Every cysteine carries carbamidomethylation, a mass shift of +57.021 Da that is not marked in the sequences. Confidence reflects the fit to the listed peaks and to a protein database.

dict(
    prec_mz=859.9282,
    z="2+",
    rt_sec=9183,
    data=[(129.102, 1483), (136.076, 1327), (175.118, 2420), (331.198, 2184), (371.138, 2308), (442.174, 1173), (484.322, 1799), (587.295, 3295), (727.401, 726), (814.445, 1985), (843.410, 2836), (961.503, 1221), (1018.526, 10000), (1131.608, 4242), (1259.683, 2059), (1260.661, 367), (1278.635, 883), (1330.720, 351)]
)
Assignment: EMGAAQIGFSGGEPLVR
Est. probability: 85%
Could also be: EMGAAQLGFSGGEPLVR - 15%
Leucine and isoleucine cannot be told apart here.
Formula: C74H119N21O24S; Share of listed intensity explained: 70%; Order taken from the database: E1-A4, G11-E13, P14-V16
What each peak is (first sequence): 1018.526 [y(10)], 1131.608 [y(11)], 175.118 [y(1)], 371.138 [b(4)-H2O], 1259.683 [y(12)], 814.445 [y(8)], 484.322 [y(4)], 961.503 [y(9)], 442.174 [b(5)-H2O], 727.401 [y(7)], 1330.720 [y(13)]

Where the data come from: Material from Pseudomonas putida KT2440 was analysed. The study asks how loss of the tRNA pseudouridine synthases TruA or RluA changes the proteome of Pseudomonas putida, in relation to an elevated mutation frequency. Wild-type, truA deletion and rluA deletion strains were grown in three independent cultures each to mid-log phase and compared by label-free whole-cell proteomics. Sample conditions: strain: PaW85 (KT2440 isogenic); material: whole cells; genotype: wild type; medium: M9 glucose + casamino acids; time: mid-log phase. Digest: trypsin. The data come from LTQ Orbitrap XL.